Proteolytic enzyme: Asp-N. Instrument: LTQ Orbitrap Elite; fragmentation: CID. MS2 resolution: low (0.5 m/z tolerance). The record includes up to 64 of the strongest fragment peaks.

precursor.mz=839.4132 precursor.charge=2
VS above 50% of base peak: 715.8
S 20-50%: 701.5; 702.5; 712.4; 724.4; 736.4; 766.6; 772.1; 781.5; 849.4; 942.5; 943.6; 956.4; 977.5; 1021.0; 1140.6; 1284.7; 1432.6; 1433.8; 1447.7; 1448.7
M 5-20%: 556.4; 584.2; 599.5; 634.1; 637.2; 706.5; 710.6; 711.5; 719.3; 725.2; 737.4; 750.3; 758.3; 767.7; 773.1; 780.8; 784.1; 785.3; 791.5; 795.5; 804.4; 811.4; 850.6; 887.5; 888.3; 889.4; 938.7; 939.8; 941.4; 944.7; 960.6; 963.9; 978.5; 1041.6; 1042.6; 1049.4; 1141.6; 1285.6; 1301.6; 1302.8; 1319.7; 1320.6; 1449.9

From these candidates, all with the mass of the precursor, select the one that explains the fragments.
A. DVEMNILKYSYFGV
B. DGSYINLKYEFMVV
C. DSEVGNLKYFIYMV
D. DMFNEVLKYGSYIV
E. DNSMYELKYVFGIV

DMFNEVLKYGSYIV, labeled D.

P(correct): 99%
Fragment assignments:
ion	m/z
y(6)+	701.5
y(8)+	942.5
y(9)+	1041.6
b(5)+	637.2
b(6)+	736.4
b(7)+	849.4
b(8)+	977.5
b(9)+	1140.6
b(12)+	1447.7
b(12)++	724.4
y(7)-H2O+	811.4
b(6)-NH3+	719.3
b(11)+ or y(11)+	1284.7
y(6)+ isotope	702.5
b(6)+ isotope	737.4
b(7)+ isotope	850.6
y(8)+ isotope	943.6
b(8)+ isotope	978.5
y(9)+ isotope	1042.6
b(9)+ isotope	1141.6
b(12)+ isotope	1448.7